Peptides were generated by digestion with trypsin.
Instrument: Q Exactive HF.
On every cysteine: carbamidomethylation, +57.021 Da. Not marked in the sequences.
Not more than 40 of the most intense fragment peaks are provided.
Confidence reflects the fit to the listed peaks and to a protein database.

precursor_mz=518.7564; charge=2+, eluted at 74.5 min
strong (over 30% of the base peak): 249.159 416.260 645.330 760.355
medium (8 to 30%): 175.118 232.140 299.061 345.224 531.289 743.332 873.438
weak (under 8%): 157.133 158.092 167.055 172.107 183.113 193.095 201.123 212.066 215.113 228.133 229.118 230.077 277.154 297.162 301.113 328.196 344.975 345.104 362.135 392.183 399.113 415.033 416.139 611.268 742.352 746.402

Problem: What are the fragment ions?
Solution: 175.118 -> y1 | 232.140 -> y2 | 345.224 -> y3 | 416.260 -> y4 | 531.289 -> y5 | 645.330 -> y6 | 760.355 -> y7 | 873.438 -> y8 | 277.154 -> b2 | 392.183 -> b3 | 158.092 -> y1-NH3 | 215.113 -> y2-NH3 | 328.196 -> y3-NH3 | 742.352 -> y7-H2O | 743.332 -> y7-NH3 | 249.159 -> a2 | 201.123 -> internal LD-CO | 229.118 -> internal LD | 230.077 -> internal DN | 301.113 -> internal NDA | 345.104 -> internal DND | 416.139 -> internal DNDA

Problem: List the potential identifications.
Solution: YLDNDALGR, 0.99

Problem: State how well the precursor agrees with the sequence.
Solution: Taking 518.7565 as the calculated m/z, the error equals -0.3 ppm.

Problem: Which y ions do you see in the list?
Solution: y1, y2, y3, y4, y5, y6, y7 and y8.